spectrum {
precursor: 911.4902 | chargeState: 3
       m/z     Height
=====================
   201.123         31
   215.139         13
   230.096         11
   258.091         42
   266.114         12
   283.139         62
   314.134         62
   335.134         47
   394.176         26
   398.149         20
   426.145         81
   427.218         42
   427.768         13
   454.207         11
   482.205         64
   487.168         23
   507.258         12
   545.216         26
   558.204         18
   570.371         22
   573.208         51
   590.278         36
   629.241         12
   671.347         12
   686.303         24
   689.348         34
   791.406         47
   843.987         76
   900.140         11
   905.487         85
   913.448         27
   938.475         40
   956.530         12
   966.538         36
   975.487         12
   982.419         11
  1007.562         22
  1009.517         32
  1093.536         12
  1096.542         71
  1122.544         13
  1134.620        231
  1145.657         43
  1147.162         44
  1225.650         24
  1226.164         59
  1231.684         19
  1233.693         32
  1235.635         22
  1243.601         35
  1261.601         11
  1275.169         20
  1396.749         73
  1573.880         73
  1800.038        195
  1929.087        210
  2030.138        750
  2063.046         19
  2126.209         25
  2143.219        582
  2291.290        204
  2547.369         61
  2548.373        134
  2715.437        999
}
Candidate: QGPC(+57.02)FLTELIQTIFTEQRPK(+57.02)IR
Probability: 70%
Alternatives: other [30%]
Observed mass: 2731.449 Da
Fragment matches:
215.139 int. LT
230.096 int. PC(+57.02)-CO
258.091 int. PC(+57.02)
266.114 b3-NH3+
283.139 b3+
426.145 b4-NH3+
427.768 y6++
570.371 y4+
573.208 b5-NH3+
843.987 y13++
905.487 parent-H2O+++
956.530 y15-NH3++
966.538 y7-NH3+
1145.657 y18++
1231.684 y9+
1573.880 y12+
1800.038 y14+
1929.087 y15+
2030.138 y16+
2126.209 y17-NH3+
2143.219 y17+
2547.369 y20+
2548.373 y20+ isotope

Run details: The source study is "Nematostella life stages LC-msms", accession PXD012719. The specimen is from Nematostella vectensis. Peptides were produced with trypsin as the protease. Instrument = Q Exactive. Note that fragments of known charge are reported as if singly charged.